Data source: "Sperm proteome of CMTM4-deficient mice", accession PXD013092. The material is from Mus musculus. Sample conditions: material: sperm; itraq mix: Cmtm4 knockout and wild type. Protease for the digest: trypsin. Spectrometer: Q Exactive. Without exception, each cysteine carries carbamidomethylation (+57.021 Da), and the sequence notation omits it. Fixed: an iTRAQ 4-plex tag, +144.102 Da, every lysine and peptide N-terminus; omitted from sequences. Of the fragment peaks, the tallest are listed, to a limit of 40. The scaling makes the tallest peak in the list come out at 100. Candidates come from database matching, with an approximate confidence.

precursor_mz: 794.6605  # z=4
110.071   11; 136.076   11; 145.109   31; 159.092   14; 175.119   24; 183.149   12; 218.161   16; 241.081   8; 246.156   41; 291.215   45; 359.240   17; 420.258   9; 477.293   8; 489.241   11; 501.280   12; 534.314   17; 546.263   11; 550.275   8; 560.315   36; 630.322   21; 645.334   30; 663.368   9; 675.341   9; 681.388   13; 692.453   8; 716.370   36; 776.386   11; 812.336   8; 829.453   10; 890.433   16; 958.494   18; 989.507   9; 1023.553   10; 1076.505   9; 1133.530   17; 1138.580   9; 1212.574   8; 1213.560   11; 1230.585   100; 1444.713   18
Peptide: TQDGVALEIQPLNSQEGLDSEDKEK (confidence 0.99)
Modifications: only the fixed ones; Chemical formula: C126[13C]9H223N34[15N]3O50; Monoisotopic mass: 3174.6258 Da; Share of listed intensity explained: 39%; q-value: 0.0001; Protein: Plasma membrane calcium-transporting ATPase 4 (Atp2b4, Q6Q477); Residues the ladder does not order: Q2-D3, I9-L18, S20-D22
Assignments:
| m/z | ion |
|---|---|
| 291.215 | y1 |
| 420.258 | y2 |
| 692.453 | y3 |
| 1023.553 | y6 |
| 1138.580 | y7 |
| 246.156 | b1 |
| 489.241 | b3 |
| 546.263 | b4 |
| 645.334 | b5 |
| 716.370 | b6 |
| 829.453 | b7 |
| 958.494 | b8 |
| 218.161 | a1 |
| 145.109 | whole tag |